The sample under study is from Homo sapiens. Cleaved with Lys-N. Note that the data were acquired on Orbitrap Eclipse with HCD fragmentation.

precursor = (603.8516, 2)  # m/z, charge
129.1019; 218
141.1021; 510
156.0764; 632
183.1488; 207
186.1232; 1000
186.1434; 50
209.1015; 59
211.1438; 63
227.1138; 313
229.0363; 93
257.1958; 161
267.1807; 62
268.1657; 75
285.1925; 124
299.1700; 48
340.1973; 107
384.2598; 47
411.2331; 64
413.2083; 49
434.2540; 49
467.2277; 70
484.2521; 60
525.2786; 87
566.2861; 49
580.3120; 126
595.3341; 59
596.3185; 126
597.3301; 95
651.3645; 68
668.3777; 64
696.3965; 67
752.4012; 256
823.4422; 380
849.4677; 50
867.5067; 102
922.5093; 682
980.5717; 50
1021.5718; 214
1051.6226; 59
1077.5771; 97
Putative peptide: (cam)-KVVAGVANALAH [0.75]; K(cam)VVAGVANALAH [0.10]
These differ only in where the modification sits.
Observed mass: 1205.689 Da
Fragment ions for the first candidate:
  156.0764 y1
  186.1232 b1
  209.1015 y2-18
  227.1138 y2
  257.1958 a2
  267.1807 b2-18
  268.1657 b2-17
  285.1925 b2
  299.1700 internal-NAL
  340.1973 y3
  384.2598 b3
  411.2331 y4
  434.2540 b9^2+
  525.2786 y5
  595.3341 p-17^2+
  596.3185 y6
  752.4012 y8
  823.4422 y9
  867.5067 b9
  922.5093 y10
  980.5717 b10
  1021.5718 y11
  1051.6226 b11